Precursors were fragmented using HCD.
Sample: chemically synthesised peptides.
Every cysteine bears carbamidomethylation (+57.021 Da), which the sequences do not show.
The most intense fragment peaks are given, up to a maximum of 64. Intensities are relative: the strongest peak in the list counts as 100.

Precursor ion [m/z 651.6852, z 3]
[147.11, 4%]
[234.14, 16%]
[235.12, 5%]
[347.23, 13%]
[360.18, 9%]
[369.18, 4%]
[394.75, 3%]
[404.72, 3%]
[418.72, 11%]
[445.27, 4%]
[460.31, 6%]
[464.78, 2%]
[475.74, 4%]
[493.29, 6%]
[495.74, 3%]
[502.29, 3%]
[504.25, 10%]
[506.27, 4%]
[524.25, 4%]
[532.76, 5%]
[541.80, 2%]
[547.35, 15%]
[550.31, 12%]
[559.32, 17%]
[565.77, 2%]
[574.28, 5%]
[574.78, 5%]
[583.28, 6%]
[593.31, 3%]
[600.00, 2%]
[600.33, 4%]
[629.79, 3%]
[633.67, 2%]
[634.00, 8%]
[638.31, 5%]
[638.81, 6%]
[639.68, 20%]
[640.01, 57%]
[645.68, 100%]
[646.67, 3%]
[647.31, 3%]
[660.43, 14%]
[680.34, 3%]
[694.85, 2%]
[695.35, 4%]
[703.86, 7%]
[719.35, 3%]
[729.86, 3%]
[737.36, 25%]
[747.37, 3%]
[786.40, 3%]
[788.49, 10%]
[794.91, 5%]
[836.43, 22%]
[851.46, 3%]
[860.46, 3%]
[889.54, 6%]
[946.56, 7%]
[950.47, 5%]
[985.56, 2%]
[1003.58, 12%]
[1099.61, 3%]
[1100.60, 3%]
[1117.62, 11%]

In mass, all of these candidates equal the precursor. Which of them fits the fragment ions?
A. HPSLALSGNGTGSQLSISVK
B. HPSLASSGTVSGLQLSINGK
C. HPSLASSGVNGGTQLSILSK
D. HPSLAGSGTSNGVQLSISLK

The answer is HPSLASSGVNGGTQLSILSK, option C.

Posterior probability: 99%
Fragment ions:
ion	m/z
y1+	147.11
y2+	234.14
b2+	235.12
y3+	347.23
b8-H2O++	360.18
b8++	369.18
y7++	394.75
b9++	418.72
y8++	445.27
y4+	460.31
y9-H2O++	464.78
b10++	475.74
y10-H2O++	493.29
b11-NH3++	495.74
y10++	502.29
b11++	504.25
b5+	506.27
b12-NH3++	524.25
b12++	532.76
y5+	547.35
y11-H2O++	550.31
y11++	559.32
b13-H2O++	574.28
b13-NH3++	574.78
b13++	583.28
b6+	593.31
y12-NH3++	600.33
b14-H2O++	638.31
b14-NH3++	638.81
prec-H2O+++	645.68
b14++	647.31
y6+	660.43
b7+	680.34
b15-H2O++	694.85
b15-NH3++	695.35
b15++	703.86
b8-H2O+	719.35
b8+	737.36
b16++	747.37
y7+	788.49
b17-H2O++	794.91
b9+	836.43
b18-H2O++	851.46
b18++	860.46
y8+	889.54
y9+	946.56
b10+	950.47
y10-H2O+	985.56
y10+	1003.58
y11-H2O+	1099.61
y11-NH3+	1100.60
y11+	1117.62